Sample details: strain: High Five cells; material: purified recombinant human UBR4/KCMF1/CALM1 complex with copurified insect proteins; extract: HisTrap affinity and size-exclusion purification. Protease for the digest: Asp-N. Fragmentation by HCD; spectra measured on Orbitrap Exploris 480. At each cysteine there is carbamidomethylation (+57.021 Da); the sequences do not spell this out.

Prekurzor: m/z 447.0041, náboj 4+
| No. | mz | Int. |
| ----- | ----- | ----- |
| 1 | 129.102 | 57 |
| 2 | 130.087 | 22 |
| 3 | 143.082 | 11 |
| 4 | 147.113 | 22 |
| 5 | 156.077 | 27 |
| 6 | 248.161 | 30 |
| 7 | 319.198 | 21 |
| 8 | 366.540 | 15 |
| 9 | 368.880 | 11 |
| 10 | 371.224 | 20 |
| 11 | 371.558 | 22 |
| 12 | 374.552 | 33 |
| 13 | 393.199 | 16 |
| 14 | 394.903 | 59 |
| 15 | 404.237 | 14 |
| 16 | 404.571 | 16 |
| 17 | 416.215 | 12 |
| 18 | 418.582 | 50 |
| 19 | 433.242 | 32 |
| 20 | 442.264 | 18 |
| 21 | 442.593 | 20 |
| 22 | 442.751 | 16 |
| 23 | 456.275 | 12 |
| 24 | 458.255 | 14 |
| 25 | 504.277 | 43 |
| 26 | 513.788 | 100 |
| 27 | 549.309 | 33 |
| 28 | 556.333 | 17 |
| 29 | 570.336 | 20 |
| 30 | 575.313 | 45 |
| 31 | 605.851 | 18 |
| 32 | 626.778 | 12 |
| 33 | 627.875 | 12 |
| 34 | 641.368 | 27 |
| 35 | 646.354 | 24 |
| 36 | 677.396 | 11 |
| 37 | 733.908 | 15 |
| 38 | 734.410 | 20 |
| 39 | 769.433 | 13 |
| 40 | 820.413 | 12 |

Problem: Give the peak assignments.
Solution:
m/z 147.11: y1 +K
m/z 248.16: y2 +T
m/z 319.20: y3 +A
m/z 433.24: y4 +N
m/z 504.28: y5 +A
m/z 575.31: y6 +A
m/z 646.35: y7 +A
m/z 393.20: b6++
m/z 513.79: b8++ +LK
m/z 570.34: b9++ +I
m/z 605.85: b10++ +A
m/z 404.24: b10+++
m/z 641.37: b11++ +A
m/z 733.91: b13++ +AN
m/z 769.43: b14++ +A
m/z 129.10: y1-H2O
m/z 130.09: y1-NH3
m/z 416.22: y4-NH3
m/z 442.75: precursor-NH3++++
m/z 143.08: internal AA
m/z 404.57: b10+++ isotope
m/z 734.41: b13++ isotope

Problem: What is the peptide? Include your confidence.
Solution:
1) DREIDRLKIAAANATK, probability 99%

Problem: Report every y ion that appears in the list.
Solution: y1, y2, y3, y4, y5, y6 and y7.

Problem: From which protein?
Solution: THO complex subunit 2 (LOC113508377, A0A7E5X1X0), residues 896 to 911.